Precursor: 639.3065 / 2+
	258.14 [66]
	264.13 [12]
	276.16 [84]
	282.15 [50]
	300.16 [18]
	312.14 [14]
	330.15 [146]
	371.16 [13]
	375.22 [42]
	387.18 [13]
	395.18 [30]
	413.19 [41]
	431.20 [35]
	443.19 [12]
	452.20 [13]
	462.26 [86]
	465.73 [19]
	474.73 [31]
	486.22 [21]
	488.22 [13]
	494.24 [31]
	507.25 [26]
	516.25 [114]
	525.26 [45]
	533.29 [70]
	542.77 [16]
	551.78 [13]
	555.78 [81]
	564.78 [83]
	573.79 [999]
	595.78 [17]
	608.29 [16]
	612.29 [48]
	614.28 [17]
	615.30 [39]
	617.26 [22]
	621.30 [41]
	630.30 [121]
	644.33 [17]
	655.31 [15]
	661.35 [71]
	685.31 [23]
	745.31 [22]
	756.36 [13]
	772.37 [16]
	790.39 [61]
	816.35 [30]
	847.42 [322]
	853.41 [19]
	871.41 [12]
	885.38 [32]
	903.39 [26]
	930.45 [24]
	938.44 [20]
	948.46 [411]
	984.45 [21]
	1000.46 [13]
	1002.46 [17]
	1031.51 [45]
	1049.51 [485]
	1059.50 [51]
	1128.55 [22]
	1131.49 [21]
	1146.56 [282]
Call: MPTTGEQASVEK
Probability correct: 0.99
Other contenders: none
Monoisotopic mass: 1276.5969 Da
Error: +1.2 ppm
Explained intensity: 87%
Bonds covered: 11 of 11
From protein: Peptidase, M16 (Pitrilysin) family (MXAN_1141, Q1DD72)
Protein positions: 681-692
Species: Myxococcus xanthus
Neutral mass: 1276.598 Da
Residues the ladder does not order: none
Labelled peaks:
m/z 573.79: y11++
m/z 1049.51: y10
m/z 948.46: y9
m/z 847.42: y8
m/z 1146.56: y11
m/z 330.15: b3
m/z 630.30: p-H2O++
m/z 516.25: y10-H2O++
m/z 462.26: y4
m/z 276.16: y2
m/z 564.78: y11-H2O++
m/z 661.35: y6
m/z 533.29: y5
m/z 258.14: y2-H2O
m/z 790.39: y7
m/z 282.15: int PTT-H2O
m/z 1031.51: y10-H2O
m/z 525.26: y10++
m/z 375.22: y3
m/z 413.19: b4-H2O
m/z 431.20: b4
m/z 885.38: b9-H2O
m/z 474.73: y9++
m/z 816.35: b8
m/z 903.39: b9
m/z 930.45: y9-H2O
m/z 617.26: b6
m/z 1128.55: y11-H2O
m/z 1131.49: b11
m/z 486.22: int PTTGE
m/z 984.45: b10-H2O
m/z 465.73: y9-H2O++
m/z 300.16: int PTT
m/z 1002.46: b10
m/z 614.28: int PTTGEQ
m/z 644.33: y6-NH3
m/z 312.14: b3-H2O
m/z 488.22: b5

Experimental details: The sample originates from Myxococcus xanthus DK 1622. Sample details: strain: DK1622 background; material: cells. Digestion was done with trypsin. For these measurements the instrument was Orbitrap Exploris 480 and fragmentation was done by HCD.